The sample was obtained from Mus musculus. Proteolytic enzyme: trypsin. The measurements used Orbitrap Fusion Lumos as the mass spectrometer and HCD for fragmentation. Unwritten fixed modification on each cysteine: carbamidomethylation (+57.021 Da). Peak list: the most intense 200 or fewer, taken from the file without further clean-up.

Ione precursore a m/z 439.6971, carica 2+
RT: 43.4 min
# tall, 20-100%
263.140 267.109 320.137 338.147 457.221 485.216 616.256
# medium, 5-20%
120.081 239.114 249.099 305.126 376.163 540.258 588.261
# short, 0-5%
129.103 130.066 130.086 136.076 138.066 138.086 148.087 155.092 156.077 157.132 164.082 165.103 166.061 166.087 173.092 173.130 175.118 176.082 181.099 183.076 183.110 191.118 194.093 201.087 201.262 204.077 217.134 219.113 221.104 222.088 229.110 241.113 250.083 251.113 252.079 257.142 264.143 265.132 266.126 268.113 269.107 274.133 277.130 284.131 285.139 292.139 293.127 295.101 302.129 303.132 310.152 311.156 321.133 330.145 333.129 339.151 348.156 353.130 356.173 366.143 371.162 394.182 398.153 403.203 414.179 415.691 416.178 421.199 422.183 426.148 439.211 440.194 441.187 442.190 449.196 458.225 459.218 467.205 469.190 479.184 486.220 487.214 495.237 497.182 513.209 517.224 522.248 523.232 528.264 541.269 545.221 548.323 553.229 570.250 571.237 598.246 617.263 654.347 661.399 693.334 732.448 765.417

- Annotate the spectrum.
  166.09 [y1 +F]; 263.14 [y2 +P]; 394.18 [y3 +M]; 267.11 [b2 +HE]; 338.15 [b3 +A]; 485.22 [b4 +F]; 616.26 [b5 +M]; 249.10 [b2-H2O]; 320.14 [b3-H2O]; 467.21 [b4-H2O]; 598.25 [b5-H2O]; 348.16 [b6-H2O++]; 239.11 [a2]; 310.15 [a3]; 457.22 [a4]; 588.26 [a5]; 173.09 [internal-EA-CO]; 183.08 [internal-EA-H2O]; 191.12 [internal-AF-CO]; 201.09 [internal-EA]; 219.11 [internal-AF]; 120.08 [imm F]; 264.14 [y2 13C]; 268.11 [b2 13C]; 311.16 [a3 13C]; 339.15 [b3 13C]; 458.23 [a4 13C]; 486.22 [b4 13C]; 617.26 [b5 13C]

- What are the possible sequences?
  HEAFMPF
Match confidence: 95%
Not ruled out: none close

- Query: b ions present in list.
  b2, b3, b4 and b5.

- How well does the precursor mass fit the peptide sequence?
  Calculated m/z: 439.6969; error: +0.4 ppm.

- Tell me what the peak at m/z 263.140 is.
  That peak, m/z 263.140, is y2: the last 2 residues (PF), charge 1+.

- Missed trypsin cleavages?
  Zero.